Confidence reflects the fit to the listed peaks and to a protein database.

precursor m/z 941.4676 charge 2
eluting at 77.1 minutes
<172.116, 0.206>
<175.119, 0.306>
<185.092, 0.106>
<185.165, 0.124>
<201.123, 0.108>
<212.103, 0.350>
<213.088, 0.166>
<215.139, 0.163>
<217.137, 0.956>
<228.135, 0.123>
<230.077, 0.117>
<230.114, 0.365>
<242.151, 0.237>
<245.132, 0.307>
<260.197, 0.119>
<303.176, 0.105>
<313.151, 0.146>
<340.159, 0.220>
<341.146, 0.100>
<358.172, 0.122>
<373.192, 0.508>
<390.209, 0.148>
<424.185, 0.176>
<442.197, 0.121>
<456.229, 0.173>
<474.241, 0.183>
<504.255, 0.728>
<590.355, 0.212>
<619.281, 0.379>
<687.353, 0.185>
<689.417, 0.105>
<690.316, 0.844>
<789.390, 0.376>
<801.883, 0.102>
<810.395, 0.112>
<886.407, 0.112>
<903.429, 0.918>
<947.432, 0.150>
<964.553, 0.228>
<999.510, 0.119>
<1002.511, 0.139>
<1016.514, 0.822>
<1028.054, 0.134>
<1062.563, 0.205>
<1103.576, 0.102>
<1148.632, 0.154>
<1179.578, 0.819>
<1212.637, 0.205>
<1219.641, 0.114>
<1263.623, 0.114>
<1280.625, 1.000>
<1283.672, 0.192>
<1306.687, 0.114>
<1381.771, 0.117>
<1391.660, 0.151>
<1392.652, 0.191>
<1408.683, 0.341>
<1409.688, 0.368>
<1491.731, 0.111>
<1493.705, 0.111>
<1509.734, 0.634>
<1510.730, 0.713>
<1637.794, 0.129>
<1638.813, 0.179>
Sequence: MIQTQTYLNVADNSGAR
Match probability: 99%
Chemical formula: C78H128N24O28S
Bonds covered: 14 of 16
Neutral mass: 1880.921 Da
Order taken from the database: M1-I2, G15-A16
Fragment assignments: y1 175.119, int(QT-H2O) 212.103, a2 217.137, int(LN) 228.135, int(DN) 230.077, int(QT) 230.114, int(IQ) 242.151, b2 245.132, y3 303.176, int(QTQ-H2O) 340.159, int(QTQ) 358.172, b3 373.192, y4 390.209, b4-H2O 456.229, b4 474.241, y5 504.255, y6 619.281, y7 690.316, y8 789.390, y15-H2O++ 810.395, y9-NH3 886.407, y9 903.429, y10 1016.514, y11 1179.578, y12 1280.625, y13-NH3 1391.660, y13-NH3 iso1 1392.652, y13 1408.683, y13 iso1 1409.688, y14-H2O 1491.731, y14 1509.734, y14 iso1 1510.730, y15 1637.794

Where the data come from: The protease here was trypsin. Spectra were acquired on Q Exactive.